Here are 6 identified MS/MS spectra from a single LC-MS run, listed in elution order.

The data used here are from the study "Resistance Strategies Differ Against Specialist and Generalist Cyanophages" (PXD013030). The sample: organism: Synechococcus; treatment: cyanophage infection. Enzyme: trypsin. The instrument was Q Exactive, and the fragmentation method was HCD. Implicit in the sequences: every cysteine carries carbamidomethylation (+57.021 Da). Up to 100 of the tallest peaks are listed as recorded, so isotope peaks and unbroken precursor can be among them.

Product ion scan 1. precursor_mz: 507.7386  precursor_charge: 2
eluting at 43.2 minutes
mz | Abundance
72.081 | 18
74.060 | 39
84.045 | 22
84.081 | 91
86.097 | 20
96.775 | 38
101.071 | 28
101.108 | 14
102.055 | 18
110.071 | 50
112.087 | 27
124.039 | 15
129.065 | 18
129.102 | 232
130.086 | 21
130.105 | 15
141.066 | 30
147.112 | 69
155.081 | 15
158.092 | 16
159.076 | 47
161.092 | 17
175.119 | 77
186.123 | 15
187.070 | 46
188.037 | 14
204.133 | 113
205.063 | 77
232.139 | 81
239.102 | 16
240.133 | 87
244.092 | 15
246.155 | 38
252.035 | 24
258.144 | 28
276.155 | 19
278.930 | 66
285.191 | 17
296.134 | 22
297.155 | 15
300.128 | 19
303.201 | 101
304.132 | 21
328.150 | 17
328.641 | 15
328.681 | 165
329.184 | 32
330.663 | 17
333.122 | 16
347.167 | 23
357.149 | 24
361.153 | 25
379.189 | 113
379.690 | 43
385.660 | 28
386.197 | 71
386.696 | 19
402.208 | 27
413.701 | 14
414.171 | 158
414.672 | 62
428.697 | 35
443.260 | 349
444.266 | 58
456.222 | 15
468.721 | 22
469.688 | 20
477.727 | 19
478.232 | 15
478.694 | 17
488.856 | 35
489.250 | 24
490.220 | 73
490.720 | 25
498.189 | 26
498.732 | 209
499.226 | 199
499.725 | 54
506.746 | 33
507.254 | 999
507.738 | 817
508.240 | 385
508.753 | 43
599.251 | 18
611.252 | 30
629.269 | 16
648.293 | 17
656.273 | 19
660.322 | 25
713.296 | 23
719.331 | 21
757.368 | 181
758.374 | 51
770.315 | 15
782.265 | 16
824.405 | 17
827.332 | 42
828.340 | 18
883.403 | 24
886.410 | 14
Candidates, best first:
1. QDDNRPNR - high
Peak identities: 507.738 parent++, 508.240 parent++ M+1, 498.732 parent-H2O++, 499.226 parent-NH3++, 328.681 y5++, 175.119 y1, 386.197 y6++, 499.725 parent-NH3++ M+1, 329.184 y5++ M+1, 611.252 b5-H2O, 101.071 a1, 112.087 Imm-R-NH3, 84.045 Imm-Q-NH3, 386.696 y6++ M+1, 629.269 b5, 158.092 y1-NH3, 244.092 b2, 886.410 y7

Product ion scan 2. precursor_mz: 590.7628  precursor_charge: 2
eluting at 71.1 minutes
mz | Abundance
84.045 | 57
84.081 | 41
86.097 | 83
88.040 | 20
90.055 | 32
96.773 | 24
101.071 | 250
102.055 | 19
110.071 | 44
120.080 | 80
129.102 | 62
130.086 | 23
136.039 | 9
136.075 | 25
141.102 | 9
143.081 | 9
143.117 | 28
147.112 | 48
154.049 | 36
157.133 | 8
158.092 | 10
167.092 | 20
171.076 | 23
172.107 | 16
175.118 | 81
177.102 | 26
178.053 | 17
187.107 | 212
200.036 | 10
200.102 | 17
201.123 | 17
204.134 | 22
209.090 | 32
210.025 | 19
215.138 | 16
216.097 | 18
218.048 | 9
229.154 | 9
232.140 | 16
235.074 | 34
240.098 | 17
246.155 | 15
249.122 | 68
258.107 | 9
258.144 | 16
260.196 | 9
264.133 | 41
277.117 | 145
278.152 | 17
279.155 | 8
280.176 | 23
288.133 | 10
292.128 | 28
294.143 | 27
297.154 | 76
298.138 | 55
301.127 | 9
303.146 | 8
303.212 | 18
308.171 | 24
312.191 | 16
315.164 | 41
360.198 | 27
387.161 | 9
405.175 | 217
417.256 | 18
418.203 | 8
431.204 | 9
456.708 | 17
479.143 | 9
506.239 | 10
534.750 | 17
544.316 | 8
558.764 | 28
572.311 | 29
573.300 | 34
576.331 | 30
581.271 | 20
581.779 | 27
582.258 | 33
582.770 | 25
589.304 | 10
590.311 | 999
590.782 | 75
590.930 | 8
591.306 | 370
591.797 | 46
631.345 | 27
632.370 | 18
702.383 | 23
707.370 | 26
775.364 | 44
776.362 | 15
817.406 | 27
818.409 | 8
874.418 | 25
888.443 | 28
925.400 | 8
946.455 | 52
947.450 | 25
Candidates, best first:
1. SM(ox)EDASALGQR - high
Peak identities: 101.071 Imm-Q, 86.097 Imm-L/I, 175.118 y1, 84.045 Imm-E-H2O, 946.455 y9, 235.074 b2, 582.258 parent-NH3++, 558.764 parent-CH4SO++, 631.345 y6, 817.406 y8, 360.198 y3, 947.450 y9 M+1, 171.076 b2-CH4SO, 702.383 y7, 88.040 Imm-D, 102.055 Imm-E, 158.092 y1-NH3, 479.143 b4, 818.409 y8 M+1, 544.316 y5

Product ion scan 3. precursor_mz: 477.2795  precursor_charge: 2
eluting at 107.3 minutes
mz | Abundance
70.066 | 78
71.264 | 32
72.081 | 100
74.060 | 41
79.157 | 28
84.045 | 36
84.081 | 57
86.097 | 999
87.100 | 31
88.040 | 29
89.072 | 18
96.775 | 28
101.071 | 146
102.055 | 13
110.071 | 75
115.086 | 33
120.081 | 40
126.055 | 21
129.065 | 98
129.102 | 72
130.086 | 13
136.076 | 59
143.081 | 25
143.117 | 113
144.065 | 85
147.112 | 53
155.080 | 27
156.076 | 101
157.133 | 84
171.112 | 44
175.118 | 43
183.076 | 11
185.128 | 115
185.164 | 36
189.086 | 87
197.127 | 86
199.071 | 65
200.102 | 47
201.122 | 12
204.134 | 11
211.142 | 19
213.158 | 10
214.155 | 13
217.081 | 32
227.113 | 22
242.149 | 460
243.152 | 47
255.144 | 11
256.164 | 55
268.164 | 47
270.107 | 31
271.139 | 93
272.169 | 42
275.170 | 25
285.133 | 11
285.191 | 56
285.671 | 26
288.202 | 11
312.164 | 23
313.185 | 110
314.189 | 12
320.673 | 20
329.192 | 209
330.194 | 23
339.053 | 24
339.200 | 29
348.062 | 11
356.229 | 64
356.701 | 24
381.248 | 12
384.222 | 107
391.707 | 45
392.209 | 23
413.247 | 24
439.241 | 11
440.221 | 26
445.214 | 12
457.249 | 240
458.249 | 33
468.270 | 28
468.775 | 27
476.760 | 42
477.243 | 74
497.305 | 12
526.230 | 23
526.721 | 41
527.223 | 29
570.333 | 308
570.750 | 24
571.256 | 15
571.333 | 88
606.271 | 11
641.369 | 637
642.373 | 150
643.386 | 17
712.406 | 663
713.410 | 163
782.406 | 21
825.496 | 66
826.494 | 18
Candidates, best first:
1. GALAAIQGPR - very high
Peak identities: 86.097 Imm-L/I, 712.406 y7, 641.369 y6, 242.149 b3, 570.333 y5, 457.249 y4, 329.192 y3, 713.410 y7 M+1, 642.373 y6 M+1, 101.071 a2, 185.128 int. AL, 313.185 b4, 384.222 b5, 129.065 b2, 571.333 y5 M+1, 157.133 int. AL-CO, 70.066 Imm-P, 825.496 y8, 356.229 a5, 285.191 a4, 256.164 int. ALA, 243.152 b3 M+1, 175.118 y1, 272.169 y2, 84.045 Imm-Q-NH3, 115.086 int. AA-CO, 458.249 y4 M+1, 87.100 Imm-L/I M+1, 468.270 parent-H2O++, 155.080 int. GP, 468.775 parent-H2O++ M+1, 285.671 y5++, 440.221 y4-NH3, 143.081 int. AA, 413.247 y8++, 312.164 y3-NH3, 330.194 y3 M+1, 826.494 y8 M+1, 214.155 a3, 314.189 b4 M+1, 497.305 b6, 255.144 y2-NH3, 439.241 y4-H2O

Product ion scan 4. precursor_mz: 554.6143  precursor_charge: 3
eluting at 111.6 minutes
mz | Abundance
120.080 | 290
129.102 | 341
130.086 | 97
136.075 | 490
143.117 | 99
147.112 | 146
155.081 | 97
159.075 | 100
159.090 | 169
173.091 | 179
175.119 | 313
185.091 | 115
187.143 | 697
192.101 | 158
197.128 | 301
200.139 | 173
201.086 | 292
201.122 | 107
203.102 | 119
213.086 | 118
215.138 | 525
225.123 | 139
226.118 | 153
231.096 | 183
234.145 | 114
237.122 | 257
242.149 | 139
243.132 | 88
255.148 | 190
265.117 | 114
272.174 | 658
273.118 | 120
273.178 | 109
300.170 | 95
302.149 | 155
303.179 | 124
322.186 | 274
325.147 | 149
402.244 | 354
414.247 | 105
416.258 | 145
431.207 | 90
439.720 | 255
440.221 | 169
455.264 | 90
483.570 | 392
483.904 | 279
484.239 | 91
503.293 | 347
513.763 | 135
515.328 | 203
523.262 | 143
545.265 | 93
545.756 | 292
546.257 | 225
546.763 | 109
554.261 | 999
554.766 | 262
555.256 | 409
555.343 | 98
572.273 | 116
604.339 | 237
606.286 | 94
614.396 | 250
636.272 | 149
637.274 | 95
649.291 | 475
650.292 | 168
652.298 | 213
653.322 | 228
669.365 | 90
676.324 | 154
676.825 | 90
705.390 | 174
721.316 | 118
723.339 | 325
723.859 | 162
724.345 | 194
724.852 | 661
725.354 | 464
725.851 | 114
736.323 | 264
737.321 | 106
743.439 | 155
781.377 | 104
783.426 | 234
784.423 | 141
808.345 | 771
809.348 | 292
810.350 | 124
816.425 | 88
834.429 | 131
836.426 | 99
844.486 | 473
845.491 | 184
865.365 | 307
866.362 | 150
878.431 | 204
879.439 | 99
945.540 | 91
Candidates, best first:
1. AEIQGVTEETTTGVAR - high
Peak identities: 402.244 y4, 503.293 y5, 175.119 y1, 201.086 b2, 604.339 y6, 173.091 a2, 705.390 y7, 834.429 y8, 816.425 y8-H2O

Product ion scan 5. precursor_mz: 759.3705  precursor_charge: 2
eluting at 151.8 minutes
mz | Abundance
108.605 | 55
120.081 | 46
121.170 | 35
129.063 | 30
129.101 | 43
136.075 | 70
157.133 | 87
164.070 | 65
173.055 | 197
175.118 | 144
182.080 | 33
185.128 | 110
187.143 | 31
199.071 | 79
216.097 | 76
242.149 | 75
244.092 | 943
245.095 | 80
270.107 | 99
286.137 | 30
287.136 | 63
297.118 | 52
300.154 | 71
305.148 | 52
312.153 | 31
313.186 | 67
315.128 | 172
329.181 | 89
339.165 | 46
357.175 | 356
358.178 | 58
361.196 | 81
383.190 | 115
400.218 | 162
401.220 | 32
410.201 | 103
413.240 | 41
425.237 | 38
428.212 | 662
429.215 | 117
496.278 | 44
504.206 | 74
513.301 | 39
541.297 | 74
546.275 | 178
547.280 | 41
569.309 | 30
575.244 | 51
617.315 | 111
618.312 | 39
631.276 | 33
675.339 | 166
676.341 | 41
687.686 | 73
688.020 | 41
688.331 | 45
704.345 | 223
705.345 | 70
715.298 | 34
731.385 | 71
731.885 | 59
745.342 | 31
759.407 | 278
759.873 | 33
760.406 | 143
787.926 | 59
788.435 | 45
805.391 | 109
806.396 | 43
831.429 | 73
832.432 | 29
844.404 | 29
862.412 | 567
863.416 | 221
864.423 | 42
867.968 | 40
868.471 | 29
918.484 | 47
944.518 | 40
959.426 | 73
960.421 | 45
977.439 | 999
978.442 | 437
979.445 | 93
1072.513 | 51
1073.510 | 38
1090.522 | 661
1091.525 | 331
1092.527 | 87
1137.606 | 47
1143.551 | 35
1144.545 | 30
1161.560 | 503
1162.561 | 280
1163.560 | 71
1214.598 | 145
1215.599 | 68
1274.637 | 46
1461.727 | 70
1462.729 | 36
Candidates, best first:
1. DGALAIDGTSAGQWR - very high
Peak identities: 977.439 y9, 244.092 b3, 428.212 b5, 1090.522 y10, 862.412 y8, 1161.560 y11, 978.442 y9 M+1, 357.175 b4, 1091.525 y10 M+1, 1162.561 y11 M+1, 704.345 y6, 863.416 y8 M+1, 173.055 b2, 546.275 y4, 400.218 a5, 175.118 y1, 429.215 b5 M+1, 617.315 y5, 185.128 int. AL, 805.391 y7, 410.201 b5-H2O, 979.445 y9 M+2, 329.181 a4, 157.133 int. AL-CO, 1092.527 y10 M+2, 361.196 y2, 245.095 b3 M+1, 216.097 a3, 242.149 int. GAL, 541.297 b6, 959.426 y9-H2O, 300.154 int. AID, 1163.560 y11 M+2, 705.345 y6 M+1, 313.186 int. GALA, 358.178 b4 M+1, 1072.513 y10-H2O, 339.165 b4-H2O, 1274.637 y12, 960.421 y9-H2O M+1, 806.396 y7 M+1, 864.423 y8 M+2, 547.280 y4 M+1, 413.240 int. LAID, 513.301 a6, 1073.510 y10-H2O M+1, 1143.551 y11-H2O, 401.220 a5 M+1, 1144.545 y11-H2O M+1, 286.137 int. IDG, 844.404 y8-H2O

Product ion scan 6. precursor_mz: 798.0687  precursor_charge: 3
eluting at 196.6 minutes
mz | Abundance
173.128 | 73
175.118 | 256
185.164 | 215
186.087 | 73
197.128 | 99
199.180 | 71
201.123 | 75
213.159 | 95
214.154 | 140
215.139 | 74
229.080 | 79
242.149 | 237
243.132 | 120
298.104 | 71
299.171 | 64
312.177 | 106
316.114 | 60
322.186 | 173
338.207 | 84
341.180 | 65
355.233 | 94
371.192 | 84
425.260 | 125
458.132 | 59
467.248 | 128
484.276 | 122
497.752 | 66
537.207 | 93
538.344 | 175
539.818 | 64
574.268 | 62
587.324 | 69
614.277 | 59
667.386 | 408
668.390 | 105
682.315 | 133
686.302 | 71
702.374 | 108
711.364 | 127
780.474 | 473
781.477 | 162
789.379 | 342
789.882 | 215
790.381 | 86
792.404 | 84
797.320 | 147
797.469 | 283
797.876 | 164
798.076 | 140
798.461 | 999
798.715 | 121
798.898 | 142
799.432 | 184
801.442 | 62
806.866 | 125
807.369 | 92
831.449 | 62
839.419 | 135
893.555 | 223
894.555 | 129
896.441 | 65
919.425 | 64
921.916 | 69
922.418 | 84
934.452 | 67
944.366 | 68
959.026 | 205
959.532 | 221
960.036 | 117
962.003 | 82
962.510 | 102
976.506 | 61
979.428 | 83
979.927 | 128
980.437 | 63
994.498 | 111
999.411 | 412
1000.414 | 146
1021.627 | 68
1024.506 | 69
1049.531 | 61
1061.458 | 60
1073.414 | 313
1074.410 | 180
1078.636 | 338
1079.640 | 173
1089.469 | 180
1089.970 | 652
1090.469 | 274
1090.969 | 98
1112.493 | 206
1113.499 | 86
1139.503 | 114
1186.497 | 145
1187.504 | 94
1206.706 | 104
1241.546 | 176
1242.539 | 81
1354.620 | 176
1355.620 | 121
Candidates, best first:
1. (ac)-GESCPDKQELQGQLIEILHR - very high
Peak identities: 780.474 y6, 667.386 y5, 1078.636 y9, 1073.414 b9, 175.118 y1, 893.555 y7, 959.532 y16++ M+1, 959.026 y16++, 1074.410 b9 M+1, 538.344 y4, 1079.640 y9 M+1, 781.477 y6 M+1, 1186.497 b10, 894.555 y7 M+1, 711.364 int. PDKQEL, 425.260 y3, 806.866 b14++, 484.276 int. QLIE, 960.036 y16++ M+2, 312.177 y2, 668.390 y5 M+1, 1206.706 y10, 1187.504 b10 M+1, 355.233 int. QLI, 537.207 b9++, 807.369 b14++ M+1, 792.404 parent-NH3+++, 371.192 int. QEL, 229.080 b2, 686.302 b12++, 298.104 b3-H2O, 944.366 b8, 1021.627 y8, 341.180 int. PDK, 299.171 int. LQG, 919.425 b16-NH3++, 539.818 y9++, 316.114 b3, 458.132 b4-H2O